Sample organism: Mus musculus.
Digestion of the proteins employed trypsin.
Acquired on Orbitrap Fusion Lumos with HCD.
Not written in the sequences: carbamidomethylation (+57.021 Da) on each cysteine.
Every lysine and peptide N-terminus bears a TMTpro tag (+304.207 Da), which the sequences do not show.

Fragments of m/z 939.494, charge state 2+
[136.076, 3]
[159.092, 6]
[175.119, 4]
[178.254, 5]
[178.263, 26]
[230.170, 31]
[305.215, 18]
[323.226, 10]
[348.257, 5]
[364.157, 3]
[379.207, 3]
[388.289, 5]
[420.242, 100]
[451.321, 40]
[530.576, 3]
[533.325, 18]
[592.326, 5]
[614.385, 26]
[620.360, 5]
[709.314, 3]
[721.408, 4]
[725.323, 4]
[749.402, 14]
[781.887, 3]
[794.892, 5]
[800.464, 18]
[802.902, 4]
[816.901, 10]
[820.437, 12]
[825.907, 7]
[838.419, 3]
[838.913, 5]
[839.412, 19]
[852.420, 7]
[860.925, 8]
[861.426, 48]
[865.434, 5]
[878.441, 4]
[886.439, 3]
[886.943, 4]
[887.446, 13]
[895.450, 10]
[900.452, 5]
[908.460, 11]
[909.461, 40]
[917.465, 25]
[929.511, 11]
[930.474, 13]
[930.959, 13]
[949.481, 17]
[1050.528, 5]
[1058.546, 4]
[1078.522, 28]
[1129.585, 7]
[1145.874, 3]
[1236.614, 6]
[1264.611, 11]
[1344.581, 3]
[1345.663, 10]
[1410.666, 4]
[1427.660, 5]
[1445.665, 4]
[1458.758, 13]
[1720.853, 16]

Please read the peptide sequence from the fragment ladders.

The precursor's neutral mass is 1876.973 Da, given m/z 939.494 and charge 2+.

y ladder from the C-terminus, baseline water + proton = 19.018:
y1 451.321: +432.303 = K(+304.21)
y2 614.385: +163.064 = Y
y3 800.464: +186.079 = W
y4 929.511: +129.047 = E
y5 1058.546: +129.035 = E
y6 1129.585: +71.039 = A
y8 1345.663: +216.078 = possibly D + T, or E + S (order not shown)
y9 1458.758: +113.095 = L/I
Interval from the last y ion to the full peptide (MH+): 419.22 = a mass that would fit D, after taking off the terminal +304.21

b-ion series, N-terminus onward, starting at 1.007 (a proton):
b1 420.242: +419.235 = a mass that would fit D, after taking off the terminal +304.21
b2 533.325: +113.083 = L/I
b3 620.360: +87.035 = S
b4 749.402: +129.042 = E
b5 820.437: +71.035 = A
b6 949.481: +129.044 = E
b7 1078.522: +129.041 = E
b8 1264.611: +186.089 = W
b9 1427.660: +163.049 = Y
Taking water and the last b ion from MH+ leaves 432.31 = K(+304.21)

What the steps support is <419.235>LSEAEEWYK; they leave the rest open. I and L are not distinguished.

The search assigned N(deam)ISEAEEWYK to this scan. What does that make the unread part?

The gap of 419.235 is (tmtpro)-N(deam), calculated 419.234.
Its calculated mass is 1876.970 Da, and the precursor gives 1876.973.

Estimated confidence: almost certain, 99%
Assignments:
451.321	y1
614.385	y2
800.464	y3
929.511	y4
1058.546	y5
1129.585	y6
1345.663	y8
1458.758	y9
420.242	b1
533.325	b2
620.360	b3
749.402	b4
820.437	b5
949.481	b6
1078.522	b7
1264.611	b8
1427.660	b9
721.408	a4
1050.528	a7
1236.614	a8
136.076	Y immonium
159.092	W immonium
305.215	cleaved tag